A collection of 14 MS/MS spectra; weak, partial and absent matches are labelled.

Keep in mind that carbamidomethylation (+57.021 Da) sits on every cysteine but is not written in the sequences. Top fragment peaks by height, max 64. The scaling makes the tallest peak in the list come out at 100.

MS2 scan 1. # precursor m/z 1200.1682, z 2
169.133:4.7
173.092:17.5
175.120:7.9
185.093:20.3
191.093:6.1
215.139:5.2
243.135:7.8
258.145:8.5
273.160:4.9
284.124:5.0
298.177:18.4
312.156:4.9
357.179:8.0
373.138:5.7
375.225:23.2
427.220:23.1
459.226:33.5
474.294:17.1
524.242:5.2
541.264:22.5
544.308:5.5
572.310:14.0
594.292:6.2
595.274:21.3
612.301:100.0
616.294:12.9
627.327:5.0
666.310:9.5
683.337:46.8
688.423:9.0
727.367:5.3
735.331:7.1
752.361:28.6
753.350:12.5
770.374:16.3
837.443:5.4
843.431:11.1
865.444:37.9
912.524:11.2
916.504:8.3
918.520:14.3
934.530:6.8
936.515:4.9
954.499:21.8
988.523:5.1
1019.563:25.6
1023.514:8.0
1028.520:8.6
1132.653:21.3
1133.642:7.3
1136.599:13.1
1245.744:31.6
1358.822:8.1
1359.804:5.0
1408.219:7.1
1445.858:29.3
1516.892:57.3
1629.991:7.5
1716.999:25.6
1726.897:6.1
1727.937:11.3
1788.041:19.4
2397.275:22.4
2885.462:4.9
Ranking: {"(+26.02)-SALENAASIASLLLTTETLVVEK": "probable"}
Peak labels: 185.093 b2 | 215.139 int. LT | 243.135 int. LE | 258.145 y2-H2O | 298.177 b3 | 357.179 int. LEN | 375.225 y3 | 427.220 b4 | 474.294 y4 | 524.242 b5-NH3 | 541.264 b5 | 594.292 b6-H2O | 595.274 b6-NH3 | 612.301 b6 | 666.310 b7-NH3 | 683.337 b7 | 688.423 y6 | 752.361 b8-H2O | 753.350 b8-NH3 | 770.374 b8 | 865.444 b9-H2O | 918.520 y8 | 954.499 b10 | 1019.563 y9 | 1023.514 b11-H2O | 1132.653 y10 | 1136.599 b12-H2O | 1245.744 y11 | 1358.822 y12 | 1445.858 y13 | 1516.892 y14 | 1629.991 y15 | 1716.999 y16 | 1788.041 y17

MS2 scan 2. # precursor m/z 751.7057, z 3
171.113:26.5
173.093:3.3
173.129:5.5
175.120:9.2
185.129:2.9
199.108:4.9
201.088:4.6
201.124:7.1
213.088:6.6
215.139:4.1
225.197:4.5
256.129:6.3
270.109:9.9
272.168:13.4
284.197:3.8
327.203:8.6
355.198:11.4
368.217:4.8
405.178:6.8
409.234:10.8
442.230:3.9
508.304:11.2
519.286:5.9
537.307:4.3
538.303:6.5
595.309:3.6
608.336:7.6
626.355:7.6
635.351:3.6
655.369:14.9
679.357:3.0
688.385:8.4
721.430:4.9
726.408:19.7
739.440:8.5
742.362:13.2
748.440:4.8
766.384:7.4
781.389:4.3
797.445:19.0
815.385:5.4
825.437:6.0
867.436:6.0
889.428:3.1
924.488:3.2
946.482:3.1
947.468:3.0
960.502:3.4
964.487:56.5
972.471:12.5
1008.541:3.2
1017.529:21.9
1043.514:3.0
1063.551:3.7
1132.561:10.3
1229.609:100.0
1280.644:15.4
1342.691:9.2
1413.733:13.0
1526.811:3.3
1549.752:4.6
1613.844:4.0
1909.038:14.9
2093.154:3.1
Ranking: {"(+26.02)-LLDSTGEFTAEVPTSATGQFR": "uncertain"}
Peak labels: 175.120 y1 | 225.197 a2 | 368.217 b3 | 595.309 b6-H2O | 679.357 y6 | 742.362 b7 | 766.384 y7 | 867.436 y8 | 889.428 b8 | 946.482 y9-H2O | 947.468 y9-NH3 | 964.487 y9 | 972.471 b9-H2O | 1043.514 b10-H2O | 1063.551 y10

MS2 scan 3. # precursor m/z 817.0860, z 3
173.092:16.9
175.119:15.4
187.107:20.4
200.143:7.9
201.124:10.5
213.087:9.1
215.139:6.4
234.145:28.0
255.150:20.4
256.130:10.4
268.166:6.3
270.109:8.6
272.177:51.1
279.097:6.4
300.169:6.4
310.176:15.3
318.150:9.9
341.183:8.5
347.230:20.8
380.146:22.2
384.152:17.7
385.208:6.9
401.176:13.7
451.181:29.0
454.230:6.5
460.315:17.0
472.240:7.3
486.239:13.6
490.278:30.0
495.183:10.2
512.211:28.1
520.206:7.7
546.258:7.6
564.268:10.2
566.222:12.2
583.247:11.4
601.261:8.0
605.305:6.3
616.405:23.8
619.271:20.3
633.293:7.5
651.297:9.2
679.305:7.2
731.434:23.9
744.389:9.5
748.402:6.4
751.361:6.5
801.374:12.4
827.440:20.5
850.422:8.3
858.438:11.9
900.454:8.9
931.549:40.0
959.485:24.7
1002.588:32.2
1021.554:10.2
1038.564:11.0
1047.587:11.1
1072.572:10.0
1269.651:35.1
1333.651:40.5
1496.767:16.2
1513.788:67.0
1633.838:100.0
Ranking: {"ATYDISVSVPDGNQALSN(+0.98)GVLLSK": "secure"}
Formula: C106H173N27O39
Peak labels: 173.092 b2 | 234.145 y2 | 270.109 int. PDG | 318.150 b3-H2O | 347.230 y3 | 380.146 int. TYD | 384.152 int. PDGN | 385.208 int. N(+0.98)GVL | 451.181 b4 | 460.315 y4 | 512.211 int. PDGNQ | 546.258 b5-H2O | 564.268 b5 | 583.247 int. PDGNQA | 616.405 y6 | 633.293 b6-H2O | 651.297 b6 | 731.434 y7 | 931.549 y9 | 1002.588 y10 | 1496.767 y15-NH3 | 1513.788 y15

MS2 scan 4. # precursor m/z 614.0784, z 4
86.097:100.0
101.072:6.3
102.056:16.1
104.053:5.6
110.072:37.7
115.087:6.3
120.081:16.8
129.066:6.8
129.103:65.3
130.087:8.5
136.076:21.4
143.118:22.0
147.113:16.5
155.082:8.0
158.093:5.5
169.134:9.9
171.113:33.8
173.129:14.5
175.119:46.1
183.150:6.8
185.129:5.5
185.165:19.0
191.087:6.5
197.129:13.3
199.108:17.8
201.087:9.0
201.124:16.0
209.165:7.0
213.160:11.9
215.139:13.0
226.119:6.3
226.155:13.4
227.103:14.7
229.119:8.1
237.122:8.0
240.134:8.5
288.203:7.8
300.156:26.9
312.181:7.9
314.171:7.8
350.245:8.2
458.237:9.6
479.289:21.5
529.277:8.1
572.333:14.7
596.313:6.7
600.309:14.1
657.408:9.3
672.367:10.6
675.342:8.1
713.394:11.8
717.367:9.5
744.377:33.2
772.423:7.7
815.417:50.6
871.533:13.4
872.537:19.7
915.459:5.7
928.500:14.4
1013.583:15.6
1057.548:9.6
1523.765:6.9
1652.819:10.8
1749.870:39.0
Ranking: {"(+26.02)-PLLEPKPEALRPAAAEGPYHDR": "uncertain", "AEVATAMELSPQHTAVRVQRMK": "outside chance"}
Different peptides fit this precursor.
Peak labels (best match): 86.097 immonium L/I | 102.056 immonium E | 110.072 immonium H | 136.076 immonium Y | 158.093 y1-NH3 | 175.119 y1 | 209.165 a2 | 240.134 int. PAA | 314.171 int. EAL | 350.245 b3 | 479.289 b4 | 1523.765 y14 | 1652.819 y15 | 1749.870 y16

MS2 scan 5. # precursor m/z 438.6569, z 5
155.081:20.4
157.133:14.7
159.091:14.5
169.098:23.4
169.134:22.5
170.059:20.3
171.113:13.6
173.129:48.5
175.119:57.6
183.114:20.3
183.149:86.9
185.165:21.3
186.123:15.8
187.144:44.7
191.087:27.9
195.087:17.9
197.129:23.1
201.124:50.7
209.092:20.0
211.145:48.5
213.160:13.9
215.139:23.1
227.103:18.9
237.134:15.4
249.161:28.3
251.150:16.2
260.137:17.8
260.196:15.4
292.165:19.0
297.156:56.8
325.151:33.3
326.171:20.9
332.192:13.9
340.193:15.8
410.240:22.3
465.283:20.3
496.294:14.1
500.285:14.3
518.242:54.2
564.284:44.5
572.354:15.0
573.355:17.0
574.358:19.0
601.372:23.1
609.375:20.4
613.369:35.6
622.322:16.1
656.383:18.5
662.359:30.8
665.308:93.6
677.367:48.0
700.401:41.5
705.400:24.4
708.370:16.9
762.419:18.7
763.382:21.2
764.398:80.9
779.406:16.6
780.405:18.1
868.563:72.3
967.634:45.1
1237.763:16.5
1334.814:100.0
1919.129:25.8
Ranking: {"GNVHGVYKPGNVVLRPELLK": "probable"}
Formula: C100H165N29O26
Peak labels: 187.144 y3++ | 260.196 y2 | 564.284 b6 | 868.563 y7 | 967.634 y8 | 1237.763 y11 | 1334.814 y12 | 1919.129 y17

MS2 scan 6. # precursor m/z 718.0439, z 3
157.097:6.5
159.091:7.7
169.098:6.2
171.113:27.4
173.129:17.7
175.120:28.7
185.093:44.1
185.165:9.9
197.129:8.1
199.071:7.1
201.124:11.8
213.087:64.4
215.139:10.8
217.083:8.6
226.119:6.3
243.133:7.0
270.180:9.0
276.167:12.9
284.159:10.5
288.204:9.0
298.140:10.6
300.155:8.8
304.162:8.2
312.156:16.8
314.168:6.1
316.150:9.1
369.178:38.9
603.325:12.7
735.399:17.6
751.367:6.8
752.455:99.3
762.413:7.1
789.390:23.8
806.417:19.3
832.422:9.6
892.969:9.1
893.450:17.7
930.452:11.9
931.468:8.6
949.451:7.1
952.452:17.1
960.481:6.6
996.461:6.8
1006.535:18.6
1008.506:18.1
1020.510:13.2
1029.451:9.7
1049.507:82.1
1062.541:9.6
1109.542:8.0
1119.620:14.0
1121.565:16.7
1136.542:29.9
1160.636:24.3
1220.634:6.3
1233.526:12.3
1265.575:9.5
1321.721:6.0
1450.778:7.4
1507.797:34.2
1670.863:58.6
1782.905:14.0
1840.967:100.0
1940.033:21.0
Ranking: {"(+26.02)-DAVGLYGGAIEAAADPQVRPR": "uncertain"}
Peak labels: 157.097 int. VG | 171.113 int. AV | 175.120 y1 | 185.093 a2 | 213.087 b2 | 215.139 int. IE-CO | 226.119 int. PQ | 243.133 int. IE | 270.180 int. VGL | 284.159 a3 | 312.156 b3 | 369.178 b4 | 752.455 y6 | 1450.778 y14 | 1507.797 y15 | 1670.863 y16 | 1840.967 y18 | 1940.033 y19

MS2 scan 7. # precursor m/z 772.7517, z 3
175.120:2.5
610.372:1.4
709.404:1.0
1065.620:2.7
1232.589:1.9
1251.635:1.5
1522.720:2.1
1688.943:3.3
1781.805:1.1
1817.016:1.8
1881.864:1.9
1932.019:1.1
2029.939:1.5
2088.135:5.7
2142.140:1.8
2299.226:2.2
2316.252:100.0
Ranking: {"IDRDQPLNGLELGERPAPVAR": "probable"}
Formula: C99H166N32O32
Peak labels: 175.120 y1 | 610.372 y6 | 1065.620 y10 | 1251.635 b11 | 1688.943 y16 | 1817.016 y17 | 1932.019 y18 | 2088.135 y19 | 2142.140 b20 | 2316.252 prec

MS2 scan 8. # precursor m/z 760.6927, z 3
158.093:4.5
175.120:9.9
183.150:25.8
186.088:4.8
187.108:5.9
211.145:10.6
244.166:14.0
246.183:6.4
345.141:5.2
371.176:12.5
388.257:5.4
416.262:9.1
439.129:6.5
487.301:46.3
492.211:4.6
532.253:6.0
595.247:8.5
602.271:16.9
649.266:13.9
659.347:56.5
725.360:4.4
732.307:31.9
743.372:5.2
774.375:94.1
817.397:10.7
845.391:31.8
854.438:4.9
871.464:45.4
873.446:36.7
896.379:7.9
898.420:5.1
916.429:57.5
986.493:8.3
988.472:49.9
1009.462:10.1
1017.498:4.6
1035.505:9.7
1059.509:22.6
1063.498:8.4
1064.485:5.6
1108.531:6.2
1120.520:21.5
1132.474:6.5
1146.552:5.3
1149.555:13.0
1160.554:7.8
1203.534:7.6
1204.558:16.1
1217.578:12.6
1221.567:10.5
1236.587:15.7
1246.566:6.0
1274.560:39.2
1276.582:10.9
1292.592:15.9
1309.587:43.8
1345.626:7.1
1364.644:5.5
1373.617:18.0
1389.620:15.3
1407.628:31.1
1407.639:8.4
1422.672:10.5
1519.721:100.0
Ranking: {"N(+0.98)GEGVHHIAFGTADVDGDAGAIR": "probable"}
Formula: C96H146N30O35
Peak labels: 158.093 y1-NH3 | 175.120 y1 | 345.141 int. GTAD | 416.262 y4 | 487.301 y5 | 532.253 b10++ | 595.247 b6 | 659.347 y7 | 732.307 b7 | 774.375 y8 | 817.397 a8 | 845.391 b8 | 873.446 y9 | 898.420 b9-H2O | 916.429 b9 | 988.472 y10 | 1035.505 a10 | 1059.509 y11 | 1063.498 b10 | 1120.520 b11 | 1160.554 y12 | 1217.578 y13 | 1221.567 b12 | 1292.592 b13 | 1364.644 y14 | 1389.620 b14-H2O | 1407.628 b14

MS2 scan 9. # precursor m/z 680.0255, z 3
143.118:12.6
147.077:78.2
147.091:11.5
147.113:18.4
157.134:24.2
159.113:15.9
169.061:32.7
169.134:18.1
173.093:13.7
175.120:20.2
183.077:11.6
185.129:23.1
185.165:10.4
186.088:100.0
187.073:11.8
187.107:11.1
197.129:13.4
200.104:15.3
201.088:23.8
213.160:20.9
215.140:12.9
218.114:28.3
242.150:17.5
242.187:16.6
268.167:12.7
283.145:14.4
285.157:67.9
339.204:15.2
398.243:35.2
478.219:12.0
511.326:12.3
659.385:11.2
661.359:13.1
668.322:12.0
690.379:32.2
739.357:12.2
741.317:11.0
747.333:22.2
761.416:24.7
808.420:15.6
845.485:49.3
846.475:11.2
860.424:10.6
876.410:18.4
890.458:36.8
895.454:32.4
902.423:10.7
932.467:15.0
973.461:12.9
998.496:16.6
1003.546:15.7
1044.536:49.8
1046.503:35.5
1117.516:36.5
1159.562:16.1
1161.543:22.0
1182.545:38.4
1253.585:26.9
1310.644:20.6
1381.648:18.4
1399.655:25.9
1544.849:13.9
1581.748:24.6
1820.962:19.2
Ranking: {"GQVIIKPGSVTPHTEFEAQ": "secure"}
Formula: C91H144N24O29
Peak labels: 147.077 y1 | 169.061 b2-NH3 | 186.088 b2 | 200.104 y2-H2O | 201.088 y2-NH3 | 218.114 y2 | 285.157 b3 | 398.243 b4 | 511.326 b5 | 1381.648 y13-H2O | 1399.655 y13 | 1544.849 b15 | 1820.962 b17

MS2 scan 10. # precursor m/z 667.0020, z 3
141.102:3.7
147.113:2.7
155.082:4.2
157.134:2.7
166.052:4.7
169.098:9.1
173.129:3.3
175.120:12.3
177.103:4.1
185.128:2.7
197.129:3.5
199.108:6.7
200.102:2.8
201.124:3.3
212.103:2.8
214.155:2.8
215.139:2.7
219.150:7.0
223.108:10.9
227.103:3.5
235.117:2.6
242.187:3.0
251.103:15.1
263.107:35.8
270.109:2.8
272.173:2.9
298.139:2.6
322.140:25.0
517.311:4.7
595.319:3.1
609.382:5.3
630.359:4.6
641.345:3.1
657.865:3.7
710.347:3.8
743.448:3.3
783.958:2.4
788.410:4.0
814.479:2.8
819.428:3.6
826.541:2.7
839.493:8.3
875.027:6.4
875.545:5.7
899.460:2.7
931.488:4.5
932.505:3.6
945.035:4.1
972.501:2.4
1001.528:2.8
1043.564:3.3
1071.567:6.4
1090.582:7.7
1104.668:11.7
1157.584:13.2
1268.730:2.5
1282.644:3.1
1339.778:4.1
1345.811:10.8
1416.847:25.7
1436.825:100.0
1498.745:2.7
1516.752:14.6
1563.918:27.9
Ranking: {"IAQQATPMPEGEDLATLGR as its M+1 isotope": "favoured"}
Peak labels: 157.134 a2 | 175.120 y1 | 185.128 b2 | 517.311 y5 | 595.319 b6-H2O | 931.488 y9 | 1157.584 y11

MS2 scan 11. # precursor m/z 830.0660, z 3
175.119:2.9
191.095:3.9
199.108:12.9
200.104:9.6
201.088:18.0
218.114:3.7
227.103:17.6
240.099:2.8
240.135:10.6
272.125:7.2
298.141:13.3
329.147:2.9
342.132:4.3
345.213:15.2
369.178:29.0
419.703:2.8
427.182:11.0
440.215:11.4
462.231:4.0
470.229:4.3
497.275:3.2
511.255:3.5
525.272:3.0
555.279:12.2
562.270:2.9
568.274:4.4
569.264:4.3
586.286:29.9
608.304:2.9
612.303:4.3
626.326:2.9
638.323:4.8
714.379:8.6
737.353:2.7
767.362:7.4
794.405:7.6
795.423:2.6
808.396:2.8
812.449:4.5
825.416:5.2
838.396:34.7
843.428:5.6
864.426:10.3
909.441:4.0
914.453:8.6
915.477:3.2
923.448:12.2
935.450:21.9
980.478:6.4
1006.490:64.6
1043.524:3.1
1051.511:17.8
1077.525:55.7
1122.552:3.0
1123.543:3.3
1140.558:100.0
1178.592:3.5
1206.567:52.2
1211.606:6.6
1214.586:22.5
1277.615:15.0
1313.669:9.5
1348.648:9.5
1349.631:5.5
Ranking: {"(+26.02)-AEDKPAEAPAAEAAPEAEKPAAEQA": "probable"}
Peak labels: 199.108 a2 | 200.104 y2-H2O | 201.088 y2-NH3 | 218.114 y2 | 227.103 b2 | 240.135 int. APA | 272.125 int. AEA | 298.141 int. PAE | 329.147 y3-H2O | 342.132 b3 | 369.178 int. PAEA | 419.703 b8++ | 427.182 int. PEAE | 440.215 int. PAAEA | 470.229 b4 | 511.255 int. PAAEAA | 555.279 int. PEAEK | 562.270 y11-NH3++ | 568.274 y6-H2O | 569.264 y6-NH3 | 586.286 y6 | 638.323 b6 | 714.379 y7 | 767.362 b7 | 825.416 y8-H2O | 838.396 b8 | 843.428 y8 | 914.453 y9 | 935.450 b9 | 1006.490 b10 | 1077.525 b11 | 1122.552 y11-H2O | 1123.543 y11-NH3 | 1140.558 y11 | 1206.567 b12 | 1211.606 y12 | 1277.615 b13 | 1348.648 b14

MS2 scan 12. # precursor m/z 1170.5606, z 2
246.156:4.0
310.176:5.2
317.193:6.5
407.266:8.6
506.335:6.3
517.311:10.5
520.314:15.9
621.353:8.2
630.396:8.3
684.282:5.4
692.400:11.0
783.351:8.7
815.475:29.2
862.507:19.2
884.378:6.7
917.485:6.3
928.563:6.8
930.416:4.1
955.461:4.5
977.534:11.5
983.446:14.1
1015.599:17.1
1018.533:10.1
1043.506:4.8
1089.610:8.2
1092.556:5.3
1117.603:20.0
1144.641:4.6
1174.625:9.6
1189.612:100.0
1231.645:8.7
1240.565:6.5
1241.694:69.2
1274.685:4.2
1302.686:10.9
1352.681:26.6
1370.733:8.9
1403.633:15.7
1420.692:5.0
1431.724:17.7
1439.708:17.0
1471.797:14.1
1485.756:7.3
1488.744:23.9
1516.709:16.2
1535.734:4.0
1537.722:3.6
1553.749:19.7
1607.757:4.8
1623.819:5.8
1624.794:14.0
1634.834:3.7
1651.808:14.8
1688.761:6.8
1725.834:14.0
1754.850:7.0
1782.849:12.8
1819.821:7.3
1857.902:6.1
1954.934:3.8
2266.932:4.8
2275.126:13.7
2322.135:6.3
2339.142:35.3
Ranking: {"AGWQM(+15.99)DYPHIENFLTPLYK as its M+1 isotope": "favoured"}
Peak labels: 310.176 y2 | 520.314 y4 | 621.353 y5 | 977.534 y8-H2O | 1471.797 y12 | 1819.821 b15

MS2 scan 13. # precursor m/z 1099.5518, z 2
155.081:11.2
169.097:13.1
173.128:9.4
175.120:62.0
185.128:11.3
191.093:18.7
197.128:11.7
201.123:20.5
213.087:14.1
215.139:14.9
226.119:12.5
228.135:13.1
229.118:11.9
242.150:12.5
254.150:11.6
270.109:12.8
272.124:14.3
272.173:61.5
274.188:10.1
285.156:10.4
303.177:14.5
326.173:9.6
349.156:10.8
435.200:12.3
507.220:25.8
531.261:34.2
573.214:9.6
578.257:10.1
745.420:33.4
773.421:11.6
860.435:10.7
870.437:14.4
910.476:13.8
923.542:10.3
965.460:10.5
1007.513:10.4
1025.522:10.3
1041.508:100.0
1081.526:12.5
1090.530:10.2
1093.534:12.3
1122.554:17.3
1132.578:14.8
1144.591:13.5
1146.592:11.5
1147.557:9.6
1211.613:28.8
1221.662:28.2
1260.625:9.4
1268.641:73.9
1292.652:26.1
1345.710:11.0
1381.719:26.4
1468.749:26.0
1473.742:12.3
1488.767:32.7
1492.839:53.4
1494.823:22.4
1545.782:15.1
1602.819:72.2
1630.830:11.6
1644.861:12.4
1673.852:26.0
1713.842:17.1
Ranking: {"GVDIVNMSIGGLPALNDGNNAR as its M+1 isotope": "probable"}
Formula: C91H153N29O32S
Peak labels: 175.120 y1 | 228.135 int. IGG | 272.124 b3 | 531.261 y5 | 1041.508 y10 | 1090.530 prec-NH3++ | 1211.613 y12 | 1268.641 y13 | 1381.719 y14 | 1468.749 y15 | 1713.842 y17

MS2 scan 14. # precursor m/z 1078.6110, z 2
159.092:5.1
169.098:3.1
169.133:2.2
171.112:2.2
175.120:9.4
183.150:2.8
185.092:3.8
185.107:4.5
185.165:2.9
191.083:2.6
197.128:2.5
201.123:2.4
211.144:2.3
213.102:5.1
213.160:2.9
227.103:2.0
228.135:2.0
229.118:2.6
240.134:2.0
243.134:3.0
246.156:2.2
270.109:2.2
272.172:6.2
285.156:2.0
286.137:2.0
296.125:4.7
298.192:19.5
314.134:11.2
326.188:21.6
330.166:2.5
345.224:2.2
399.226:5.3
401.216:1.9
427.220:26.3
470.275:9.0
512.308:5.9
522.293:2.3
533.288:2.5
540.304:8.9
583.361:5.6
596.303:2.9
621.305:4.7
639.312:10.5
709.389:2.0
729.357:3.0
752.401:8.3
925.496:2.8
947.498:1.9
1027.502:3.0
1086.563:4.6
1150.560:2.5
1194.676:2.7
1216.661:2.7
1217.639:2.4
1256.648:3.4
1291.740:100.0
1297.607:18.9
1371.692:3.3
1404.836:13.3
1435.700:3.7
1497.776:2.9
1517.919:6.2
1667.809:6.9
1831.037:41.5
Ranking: {"(+26.02)-LWPSELLPGELAQILPTPR": "probable"}
Peak labels: 159.092 immonium W | 175.120 y1 | 183.150 int. LP-CO | 185.092 int. PS | 211.144 int. LP | 243.134 int. EL | 272.172 y2 | 296.125 int. PSE-H2O | 298.192 a2 | 314.134 int. PSE | 326.188 b2 | 330.166 int. SEL | 427.220 int. PSEL | 470.275 y4 | 540.304 int. PSELL | 583.361 y5 | 596.303 int. PGELAQ | 621.305 b5-H2O | 639.312 b5 | 752.401 b6 | 1194.676 y11 | 1291.740 y12 | 1404.836 y13 | 1517.919 y14 | 1831.037 y17

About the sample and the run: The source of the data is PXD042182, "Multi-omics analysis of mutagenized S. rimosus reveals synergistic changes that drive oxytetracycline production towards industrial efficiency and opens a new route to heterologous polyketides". organism=Streptomyces rimosus subsp. rimosus. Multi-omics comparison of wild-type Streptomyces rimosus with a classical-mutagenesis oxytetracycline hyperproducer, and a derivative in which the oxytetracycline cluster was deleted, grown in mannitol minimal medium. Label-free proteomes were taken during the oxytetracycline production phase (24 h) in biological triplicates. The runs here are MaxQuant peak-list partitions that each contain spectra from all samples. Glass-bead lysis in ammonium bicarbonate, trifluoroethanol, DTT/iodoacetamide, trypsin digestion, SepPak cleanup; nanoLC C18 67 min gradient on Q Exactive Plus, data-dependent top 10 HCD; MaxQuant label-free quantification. Peptides were generated by digestion with trypsin. The peak lists were processed by MaxQuant, which moves fragments of known charge to their 1+ m/z.